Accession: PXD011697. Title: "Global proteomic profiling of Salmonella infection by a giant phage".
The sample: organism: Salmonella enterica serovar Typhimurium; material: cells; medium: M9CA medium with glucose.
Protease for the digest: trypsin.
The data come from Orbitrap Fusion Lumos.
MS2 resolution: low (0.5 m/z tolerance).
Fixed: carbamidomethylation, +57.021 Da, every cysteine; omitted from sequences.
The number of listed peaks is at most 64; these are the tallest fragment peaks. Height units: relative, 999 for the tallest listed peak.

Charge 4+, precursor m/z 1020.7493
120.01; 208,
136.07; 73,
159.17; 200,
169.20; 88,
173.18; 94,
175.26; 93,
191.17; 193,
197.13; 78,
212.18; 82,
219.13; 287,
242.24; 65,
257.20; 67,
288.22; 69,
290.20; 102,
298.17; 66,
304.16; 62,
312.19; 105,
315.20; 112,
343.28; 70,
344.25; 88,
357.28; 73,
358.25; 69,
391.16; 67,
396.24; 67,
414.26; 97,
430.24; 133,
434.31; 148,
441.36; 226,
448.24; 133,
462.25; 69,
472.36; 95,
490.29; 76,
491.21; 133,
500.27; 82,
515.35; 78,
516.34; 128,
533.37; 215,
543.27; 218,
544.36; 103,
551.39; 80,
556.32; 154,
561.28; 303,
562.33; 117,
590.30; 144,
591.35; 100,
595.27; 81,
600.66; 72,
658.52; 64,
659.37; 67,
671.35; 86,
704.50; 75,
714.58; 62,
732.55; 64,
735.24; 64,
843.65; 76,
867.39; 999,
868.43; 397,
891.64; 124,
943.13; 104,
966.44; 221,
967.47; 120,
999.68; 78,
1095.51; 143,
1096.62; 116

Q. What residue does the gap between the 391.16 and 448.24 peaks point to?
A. The observed gap, 57.08, agrees with the residue mass of glycine (G), 57.02.

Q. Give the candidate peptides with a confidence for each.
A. AFATGLPVFM(ox)VNTNTWQTSLSLQSFNLEVPVDDHER
P(correct): 0.99

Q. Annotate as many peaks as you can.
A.
120.01 → F immonium
159.17 → W immonium
175.26 → y1
191.17 → a2
219.13 → b2
290.20 → b3
304.16 → y2
391.16 → b4
430.24 → b5-H2O
434.31 → y7^2
441.36 → y3
448.24 → b5
543.27 → b6-H2O
544.36 → b6-H2O 13C
556.32 → y4
561.28 → b6
562.33 → b6 13C
671.35 → y5
867.39 → y7
868.43 → y7 13C
943.13 → y16^2
966.44 → y8
967.47 → y8 13C
999.68 → y17^2
1095.51 → y9
1096.62 → y9 13C

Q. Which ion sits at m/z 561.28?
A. Ion b6 is the peak at m/z 561.28: the first 6 residues (AFATGL), charge 1+.

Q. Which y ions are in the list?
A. y1, y2, y3, y4, y5, y7, y8, y9, y16 and y17.